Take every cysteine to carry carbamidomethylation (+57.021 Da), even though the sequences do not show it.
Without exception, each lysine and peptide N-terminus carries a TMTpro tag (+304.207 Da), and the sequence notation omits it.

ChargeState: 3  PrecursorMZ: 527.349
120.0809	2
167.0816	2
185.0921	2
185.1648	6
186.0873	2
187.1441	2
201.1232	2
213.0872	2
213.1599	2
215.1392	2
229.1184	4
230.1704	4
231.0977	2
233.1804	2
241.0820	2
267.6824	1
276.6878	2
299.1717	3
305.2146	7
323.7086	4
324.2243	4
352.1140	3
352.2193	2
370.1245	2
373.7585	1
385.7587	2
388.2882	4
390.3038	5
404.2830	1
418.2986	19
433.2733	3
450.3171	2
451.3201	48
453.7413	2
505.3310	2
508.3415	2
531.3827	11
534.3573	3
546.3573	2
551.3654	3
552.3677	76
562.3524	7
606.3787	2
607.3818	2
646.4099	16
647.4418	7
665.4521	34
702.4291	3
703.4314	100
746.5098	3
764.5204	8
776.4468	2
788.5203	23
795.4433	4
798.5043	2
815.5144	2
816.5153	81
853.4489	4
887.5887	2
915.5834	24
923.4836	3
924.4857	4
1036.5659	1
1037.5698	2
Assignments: 451.3201 (y1 +K), 552.3677 (y2 +T), 276.6878 (y2++), 665.4521 (y3 +L), 764.5204 (y4 +V), 418.2986 (b1 +L), 531.3827 (b2 +I), 646.4099 (b3 +D), 703.4314 (b4 +G), 816.5153 (b5 +I), 915.5834 (b6 +V), 534.3573 (y2-H2O), 267.6824 (y2-H2O++), 647.4418 (y3-H2O), 324.2243 (y3-H2O++), 746.5098 (y4-H2O), 373.7585 (y4-H2O++), 798.5043 (b5-H2O), 390.3038 (a1), 788.5203 (a5), 887.5887 (a6), 185.1648 (int IV-CO), 187.1441 (int LT-CO), 201.1232 (int ID-CO), 213.1599 (int IV), 215.1392 (int LT), 229.1184 (int ID), 305.2146 (whole tag)
Top hit: LIDGIVLTK
How sure: 99%
Modified residues: only the fixed ones; Formula: C61[13C]14H132N12[15N]4O19; Theoretical neutral mass: 1579.0206 Da; Intensity explained: 84%; Protein match: Signal recognition particle receptor subunit alpha (Srpra, Q9DBG7); Protein positions: 579-587; Taxon: Mus musculus; Measured neutral mass: 1579.025 Da; Residues the ladder does not order: none

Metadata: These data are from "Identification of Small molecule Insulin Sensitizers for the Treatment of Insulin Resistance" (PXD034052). The sample was obtained from Mus musculus. Conditions of this sample: multiplex: pooled TMTpro-16plex channels of mixed experimental conditions. Proteins were subjected to digestion with trypsin. Fragment spectra were generated by HCD and measured on Orbitrap Eclipse.